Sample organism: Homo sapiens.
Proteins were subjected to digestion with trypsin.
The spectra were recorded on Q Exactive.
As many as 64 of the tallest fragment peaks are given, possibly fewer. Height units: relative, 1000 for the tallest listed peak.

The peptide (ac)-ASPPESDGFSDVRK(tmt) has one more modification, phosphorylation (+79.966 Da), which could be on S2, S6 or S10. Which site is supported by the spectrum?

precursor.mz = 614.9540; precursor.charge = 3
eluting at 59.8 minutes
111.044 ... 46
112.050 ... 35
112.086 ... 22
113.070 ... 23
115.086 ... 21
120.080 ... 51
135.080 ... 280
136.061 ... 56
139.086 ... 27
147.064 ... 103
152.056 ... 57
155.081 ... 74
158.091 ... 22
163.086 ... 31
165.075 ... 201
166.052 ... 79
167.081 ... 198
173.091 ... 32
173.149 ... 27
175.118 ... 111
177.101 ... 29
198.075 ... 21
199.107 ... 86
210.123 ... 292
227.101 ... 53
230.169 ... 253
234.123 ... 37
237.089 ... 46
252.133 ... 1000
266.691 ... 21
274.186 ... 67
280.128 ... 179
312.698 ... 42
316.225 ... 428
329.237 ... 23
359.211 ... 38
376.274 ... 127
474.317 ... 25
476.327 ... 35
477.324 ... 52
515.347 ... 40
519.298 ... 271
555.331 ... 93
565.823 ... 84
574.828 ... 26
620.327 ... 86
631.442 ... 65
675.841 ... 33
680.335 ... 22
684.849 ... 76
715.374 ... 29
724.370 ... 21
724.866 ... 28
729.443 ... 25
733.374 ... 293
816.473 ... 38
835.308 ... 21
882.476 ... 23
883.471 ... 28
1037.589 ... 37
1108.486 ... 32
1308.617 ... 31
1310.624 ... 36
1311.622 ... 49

The answer is S2, corresponding to (ac)-AS(ph)PPESDGFSDVRK(tmt). y(9)^2 at 620.327, y(10)^2 at 684.849 and y(11)^2 at 733.374: consistent with S2, not with S6. Checked against y(7)^2 at 519.298, y(9)^2 at 620.327 and y(11)^2 at 733.374: S2 fits, no fit for S10.

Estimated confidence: confident
Ions assigned:
316.225  y(3)^2
733.374  y(11)^2
519.298  y(7)^2
230.169  intact tag
280.128  b(3)-H3PO4
376.274  y(1)
620.327  y(9)^2
684.849  y(10)^2
631.442  y(3)
120.080  F immonium
515.347  y(2)-NH3
816.473  y(5)-NH3
1037.589  y(7)
675.841  y(10)-H2O^2
724.866  y(11)-NH3^2
729.443  y(4)-NH3
112.086  R-NH3 immonium
266.691  y(2)^2
724.370  y(11)-H2O^2